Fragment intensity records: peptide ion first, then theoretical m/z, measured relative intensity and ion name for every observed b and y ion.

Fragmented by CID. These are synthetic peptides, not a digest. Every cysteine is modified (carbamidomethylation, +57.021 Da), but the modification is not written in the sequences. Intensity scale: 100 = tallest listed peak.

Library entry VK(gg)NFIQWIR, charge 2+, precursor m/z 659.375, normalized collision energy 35
288.203: 13 = y(2), 342.214: 14 = b(2)
358.216: 2 = y(5)^2+, 431.750: 1 = y(6)^2+
456.257: 14 = b(3), 474.282: 36 = y(3)
488.772: 3 = y(7)^2+, 515.777: 1 = b(7)^2+
572.319: 3 = b(8)^2+, 602.341: 84 = y(4)
603.325: 24 = b(4), 609.841: 30 = y(8)^2+
715.425: 29 = y(5), 716.409: 31 = b(5)
844.468: 19 = b(6), 862.493: 25 = y(6)
976.536: 100 = y(7), 1030.547: 10 = b(7)
1143.631: 18 = b(8)

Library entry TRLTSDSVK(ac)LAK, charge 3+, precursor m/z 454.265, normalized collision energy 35
129.582: 2 = b(2)^2+, 147.113: 11 = y(1)
218.150: 24 = y(2), 236.648: 3 = b(4)^2+
251.173: 10 = y(4)^2+, 258.156: 4 = b(2)
280.164: 2 = b(5)^2+, 300.708: 6 = y(5)^2+
331.234: 21 = y(3), 337.677: 20 = b(6)^2+
344.224: 23 = y(6)^2+, 371.240: 3 = b(3)
381.193: 17 = b(7)^2+, 401.737: 10 = y(7)^2+
430.727: 29 = b(8)^2+, 445.253: 10 = y(8)^2+
472.288: 7 = b(4), 495.777: 1 = y(9)^2+
501.340: 100 = y(4), 515.780: 30 = b(9)^2+
552.319: 4 = y(10)^2+, 559.320: 10 = b(5)
572.322: 44 = b(10)^2+, 600.408: 16 = y(5)
607.841: 23 = b(11)^2+, 630.370: 3 = y(11)^2+
674.347: 13 = b(6), 687.440: 13 = y(6)
761.379: 11 = b(7), 802.467: 2 = y(7)
860.447: 3 = b(8), 1030.553: 1 = b(9)

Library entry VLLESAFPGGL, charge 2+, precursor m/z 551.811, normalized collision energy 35
189.123: 1 = y(2), 213.160: 1 = b(2)
246.145: 4 = y(3), 343.198: 100 = y(4)
455.286: 6 = b(4), 490.266: 55 = y(5)
542.318: 66 = b(5), 561.303: 4 = y(6)
613.356: 47 = b(6), 648.335: 10 = y(7)
760.424: 77 = b(7), 777.378: 4 = y(8)
857.477: 4 = b(8), 890.462: 1 = y(9)
914.498: 2 = b(9), 971.520: 4 = b(10)

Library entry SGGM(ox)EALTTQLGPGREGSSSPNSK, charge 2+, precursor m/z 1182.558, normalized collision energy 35
445.241: 25 = y(4), 763.358: 38 = y(8)
851.921: 12 = y(17)^2+, 892.401: 12 = y(9)
943.982: 50 = y(19)^2+, 992.435: 12 = b(10)
1008.968: 25 = b(21)^2+, 1048.502: 12 = y(10)
1105.523: 25 = y(11), 1110.532: 38 = y(22)^2+
1202.576: 62 = y(12), 1259.597: 100 = y(13)
1372.682: 50 = y(14), 1500.740: 25 = y(15)
1601.759: 38 = b(16), 1702.835: 38 = y(17)
1919.876: 25 = b(20)

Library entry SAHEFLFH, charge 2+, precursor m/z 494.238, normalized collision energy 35
156.077: 9 = y(1), 296.135: 6 = b(3)
303.145: 5 = y(2), 415.203: 100 = y(6)^2+
425.178: 5 = b(4), 450.722: 5 = y(7)^2+
563.298: 9 = y(4), 572.246: 3 = b(5)
685.330: 6 = b(6), 692.340: 14 = y(5)
829.399: 3 = y(6), 832.399: 12 = b(7)

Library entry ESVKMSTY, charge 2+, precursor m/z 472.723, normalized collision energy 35
182.081: 100 = y(1), 217.082: 2 = b(2)
283.129: 55 = y(2), 364.686: 13 = y(6)^2+
370.161: 23 = y(3), 382.186: 5 = b(7)^2+
444.245: 2 = b(4), 501.201: 57 = y(4)
629.296: 53 = y(5), 662.318: 3 = b(6)
728.365: 17 = y(6), 763.365: 15 = b(7)